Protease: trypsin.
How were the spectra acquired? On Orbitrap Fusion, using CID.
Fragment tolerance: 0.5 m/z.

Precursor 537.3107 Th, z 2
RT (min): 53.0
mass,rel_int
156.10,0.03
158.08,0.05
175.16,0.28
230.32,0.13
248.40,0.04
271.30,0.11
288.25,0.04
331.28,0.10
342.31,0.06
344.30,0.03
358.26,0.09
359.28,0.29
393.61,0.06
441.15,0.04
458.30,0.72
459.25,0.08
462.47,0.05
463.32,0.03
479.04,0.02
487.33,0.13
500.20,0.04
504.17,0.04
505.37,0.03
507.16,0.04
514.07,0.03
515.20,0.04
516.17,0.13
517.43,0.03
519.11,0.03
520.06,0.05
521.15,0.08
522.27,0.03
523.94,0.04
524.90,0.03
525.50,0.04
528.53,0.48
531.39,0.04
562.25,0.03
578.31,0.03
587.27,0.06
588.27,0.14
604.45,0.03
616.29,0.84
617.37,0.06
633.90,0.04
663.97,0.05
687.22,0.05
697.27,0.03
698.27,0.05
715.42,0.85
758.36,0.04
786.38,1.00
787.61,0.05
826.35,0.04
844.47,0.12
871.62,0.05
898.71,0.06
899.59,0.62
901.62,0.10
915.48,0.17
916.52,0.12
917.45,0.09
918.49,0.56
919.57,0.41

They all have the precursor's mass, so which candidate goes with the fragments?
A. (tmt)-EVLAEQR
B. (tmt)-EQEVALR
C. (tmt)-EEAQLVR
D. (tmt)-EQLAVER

Result: B, (tmt)-EQEVALR. The b and y ions that match come to 7 for A, 11 for B, 7 for C and 7 for D.

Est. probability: 0.99
Ion assignments: 175.16 [y1] | 288.25 [y2] | 458.30 [y4] | 715.42 [y6] | 358.26 [y6 2+] | 487.33 [b2] | 616.29 [b3] | 786.38 [b5] | 899.59 [b6] | 158.08 [y1-NH3] | 271.30 [y2-NH3] | 342.31 [y3-NH3] | 331.28 [a1] | 588.27 [a3] | 359.28 [y3 or b1] | 528.53 [precursor-H2O 2+] | 617.37 [b3 isotope]